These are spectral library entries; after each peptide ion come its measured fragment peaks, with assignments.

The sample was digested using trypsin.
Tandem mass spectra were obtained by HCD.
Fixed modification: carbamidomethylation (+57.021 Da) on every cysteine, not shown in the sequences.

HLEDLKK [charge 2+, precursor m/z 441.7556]
147.113 41 y1
158.964 100
167.093 5
187.107 18
201.123 6
223.156 31 a2
230.151 4
242.186 6 internal-LK
246.214 4
248.161 4
248.984 5
251.046 17
251.151 42 b2
263.816 4
275.207 5 y2
315.164 4
324.964 4
348.652 5
358.161 9 internal-LED
365.182 6
376.159 6
388.293 8 y3
392.691 5
471.247 6 internal-LEDL
476.859 5
495.219 46 b4
505.484 4
578.320 10
580.316 8
608.305 23 b5
623.331 5
632.372 7
641.265 7
741.379 9
745.447 18 y6
816.327 6
Probability correct: 0.99

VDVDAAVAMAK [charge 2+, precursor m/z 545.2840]
143.118 33 internal-AV-CO
147.113 23 y1
157.133 6
159.077 4 internal-DA-CO
169.097 38
171.112 28 internal-AV
173.092 5
173.128 5
175.118 11
187.071 7 internal-DA
187.107 82 a2
197.128 17
200.140 5 y2-H2O
202.107 8
213.086 6
215.102 100 b2
215.137 32
218.149 37 y2
231.115 5
242.150 21 internal-AAV
243.133 6
258.108 20 internal-DAA
268.164 5
275.125 5
286.139 13 internal-VDA
294.181 6
300.155 8
313.187 14 internal-AAVA
314.170 7 b3
330.129 13 internal-DVD
345.158 4
349.190 36 y3
357.176 30 internal-VDAA
361.198 4
373.190 5 internal-AVAM
395.202 13
401.166 15 internal-DVDA
420.226 52 y4
428.214 28
429.209 5
444.228 7
456.250 6
472.205 14
485.261 7
490.242 5
519.297 29 y5
527.276 5
529.320 5
551.291 33
559.255 14
571.277 6 b6
590.335 37 y6
630.287 5
642.311 12
661.370 52 y7
662.382 25
679.347 33
776.395 88 y8
792.431 22
847.464 14
875.465 42 y9
921.480 19
990.492 37 y10
992.513 4
Probability correct: 0.99

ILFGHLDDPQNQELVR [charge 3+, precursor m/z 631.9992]
157.133 17
175.119 22 y1
185.128 7
186.124 11
195.088 15 internal-GH
199.180 67 a2
226.119 12 internal-PQ
227.175 24 b2
257.161 4 y2-NH3
274.187 12 y2
299.171 7
323.137 4
342.157 26 internal-FGH
366.177 5 internal-HLD
373.172 6
387.272 33 y3
427.243 4
455.241 17 internal-LFGH
481.207 18 internal-HLDD
483.755 6 y8-NH3 2+
492.269 15 y8 2+
516.314 42 y4
538.228 16
540.331 14 a5
568.327 15 b5
570.269 15
593.812 5
627.351 12 y5-NH3
644.371 39 y5
667.286 12
681.411 5 b6
683.344 4
685.292 45
708.866 13
709.366 16
724.353 4
732.367 14 y12 2+
741.393 12 y6-NH3
758.415 100 y6
769.378 4
798.385 17
808.423 12
825.901 6 y14-NH3 2+
834.411 12 y14 2+
869.448 26 y7-NH3
886.472 18 y7
891.466 5
893.463 5
894.445 4
897.439 7
910.404 6
911.461 63 b8
945.480 13
948.496 6
966.498 21 y8-NH3
983.528 52 y8
1137.577 5
1196.566 5 y10-NH3
1213.602 7
1214.583 14
1257.922 4
1309.636 6 y11-NH3
1326.638 5
1327.673 10
Probability correct: 0.99

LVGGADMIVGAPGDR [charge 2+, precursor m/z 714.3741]
141.066 3
147.112 7
174.979 4
175.119 20 y1
176.749 3
181.097 4
182.718 4
185.164 31 a2
196.144 28
197.128 27
213.157 4 b2
214.155 70
219.111 4
228.306 5
242.150 10
258.349 5
283.110 5
327.129 11
333.186 6
398.205 10
426.200 20
427.194 6 y4-NH3
439.166 7
444.220 12 y4
572.275 36 y6
593.808 48
597.278 6
662.343 48
663.360 9
671.250 6
671.351 43 y7
761.414 55
768.427 6
784.432 12 y8
835.653 6
860.488 22
861.480 7
915.469 23 y9
974.532 31
987.483 6
1013.073 6
1030.495 21 y10
1062.564 7
1089.554 33
1090.543 12
1101.546 7 y11
1186.604 100
1215.586 34 y13
Probability correct: 0.90